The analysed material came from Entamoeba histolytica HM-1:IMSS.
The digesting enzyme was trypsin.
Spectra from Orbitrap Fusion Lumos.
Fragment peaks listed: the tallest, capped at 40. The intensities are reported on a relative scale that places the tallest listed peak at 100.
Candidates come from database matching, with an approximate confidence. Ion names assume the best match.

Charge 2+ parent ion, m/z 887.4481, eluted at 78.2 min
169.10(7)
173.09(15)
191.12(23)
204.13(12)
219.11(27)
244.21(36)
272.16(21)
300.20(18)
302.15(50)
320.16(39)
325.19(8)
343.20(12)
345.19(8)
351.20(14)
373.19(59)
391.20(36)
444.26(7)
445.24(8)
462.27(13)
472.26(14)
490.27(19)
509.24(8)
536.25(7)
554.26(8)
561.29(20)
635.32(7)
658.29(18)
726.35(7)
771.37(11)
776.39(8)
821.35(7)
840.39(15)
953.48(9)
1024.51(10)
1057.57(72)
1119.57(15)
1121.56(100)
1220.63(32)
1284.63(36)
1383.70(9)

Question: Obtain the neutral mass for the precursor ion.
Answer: From (m/z − 1.00728) × 2 we get 1772.882 Da.

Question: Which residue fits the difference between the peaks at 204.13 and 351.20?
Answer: Observed difference: 147.07. Matching residue: phenylalanine (F). Residue mass: 147.07.

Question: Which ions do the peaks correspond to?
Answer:
internal PA 169.10
internal TA 173.09
a2 191.12
y2 204.13
b2 219.11
internal TAV 272.16
b3-H2O 302.15
b3 320.16
y3 351.20
b4-H2O 373.19
b4 391.20
internal YPAL 445.24
a5 462.27
b5-H2O 472.26
b5 490.27
y10++ 561.29
b6-H2O 635.32
internal PALNM[Oxidation]D 658.29
y6 726.35
y7-CH4SO 776.39
y7 840.39
y8 953.48
y9 1024.51
y10-CH4SO 1057.57
y10 1121.56
y11-CH4SO 1220.63
y11 1284.63
y12 1383.70

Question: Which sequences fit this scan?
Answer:
1) AFTAVYPALNM[Oxidation]DIFGK (prob. 99%)